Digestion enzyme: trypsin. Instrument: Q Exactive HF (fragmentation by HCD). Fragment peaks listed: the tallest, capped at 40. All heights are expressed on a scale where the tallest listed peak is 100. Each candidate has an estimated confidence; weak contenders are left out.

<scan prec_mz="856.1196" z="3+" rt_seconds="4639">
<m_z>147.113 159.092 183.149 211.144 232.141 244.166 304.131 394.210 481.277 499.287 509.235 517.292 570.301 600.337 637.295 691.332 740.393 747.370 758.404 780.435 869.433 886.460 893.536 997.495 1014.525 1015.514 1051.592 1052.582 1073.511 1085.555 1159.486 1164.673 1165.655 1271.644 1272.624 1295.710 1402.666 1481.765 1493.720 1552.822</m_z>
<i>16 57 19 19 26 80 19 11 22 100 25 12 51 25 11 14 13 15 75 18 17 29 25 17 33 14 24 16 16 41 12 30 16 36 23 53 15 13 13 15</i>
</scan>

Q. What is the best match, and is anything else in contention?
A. TRSPQPLLTGLMWAQQGTTPGTPK
Probability correct: 0.99

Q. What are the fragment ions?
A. y5 at 499.287; y2 at 244.166; y8 at 758.404; imm W at 159.092; b12 at 1295.710; b5 at 570.301; y11 at 1085.555; y12 at 1271.644; y10 at 1014.525; b11 at 1164.673; y9 at 886.460; y6 at 600.337; b8 at 893.536; b10 at 1051.592; y5-H2O at 481.277; int PL at 211.144; int PL-CO at 183.149; b7 at 780.435; y9-NH3 at 869.433; y10-NH3 at 997.495; y1 at 147.113; y13 at 1402.666; b14 at 1552.822; y8-H2O at 740.393; b10-H2O^2+ at 517.292

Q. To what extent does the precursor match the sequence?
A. By calculation the m/z is 856.1197, which means an error of -0.1 ppm.

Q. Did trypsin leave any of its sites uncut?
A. No cut occurred after R2, so the count is 1.

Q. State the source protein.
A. Mannosyl-oligosaccharide glucosidase (MOGS, A0A3Q1M9D9), residues 109 to 132.